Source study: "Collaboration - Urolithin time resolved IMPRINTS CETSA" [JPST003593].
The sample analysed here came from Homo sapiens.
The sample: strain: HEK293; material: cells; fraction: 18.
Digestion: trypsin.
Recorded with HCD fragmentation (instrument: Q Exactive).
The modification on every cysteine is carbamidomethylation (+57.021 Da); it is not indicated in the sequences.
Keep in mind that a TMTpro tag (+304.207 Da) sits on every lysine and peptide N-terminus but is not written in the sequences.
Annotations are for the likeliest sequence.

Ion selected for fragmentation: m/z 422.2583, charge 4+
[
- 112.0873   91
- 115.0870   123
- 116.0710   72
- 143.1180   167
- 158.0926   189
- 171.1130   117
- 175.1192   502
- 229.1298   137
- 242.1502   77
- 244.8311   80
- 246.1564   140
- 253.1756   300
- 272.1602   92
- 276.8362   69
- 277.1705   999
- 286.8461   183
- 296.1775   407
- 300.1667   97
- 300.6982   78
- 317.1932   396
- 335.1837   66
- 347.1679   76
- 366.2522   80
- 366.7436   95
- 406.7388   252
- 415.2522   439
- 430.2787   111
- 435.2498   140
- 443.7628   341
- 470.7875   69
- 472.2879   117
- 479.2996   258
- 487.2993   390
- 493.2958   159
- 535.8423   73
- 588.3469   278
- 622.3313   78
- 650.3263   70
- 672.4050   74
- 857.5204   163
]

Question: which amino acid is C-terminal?
Residue: arginine (R).

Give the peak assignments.
175.1192 y1; 246.1564 y2; 317.1932 y3; 430.2787 y4; 487.2993 y5; 588.3469 y6; 857.5204 y9; 415.2522 b4²⁺; 277.1705 b4³⁺; 443.7628 b5²⁺; 296.1775 b5³⁺; 493.2958 b6²⁺; 158.0926 y1-NH3; 229.1298 y2-NH3; 300.1667 y3-NH3; 300.6982 b2-NH3²⁺; 406.7388 b4-NH3²⁺; 435.2498 b5-NH3²⁺; 143.1180 int(GL-CO); 171.1130 int(GL); 242.1502 int(GLA); 272.1602 int(ITG); 112.0873 R-NH3 immonium

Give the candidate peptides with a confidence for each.
RRPN[+0.9840]GVITGLAAR
Probability correct: 98%

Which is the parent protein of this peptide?
UAP56-interacting factor (FYTTD1, Q96QD9), residues 96 to 108.

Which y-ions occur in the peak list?
y1, y2, y3, y4, y5, y6 and y9.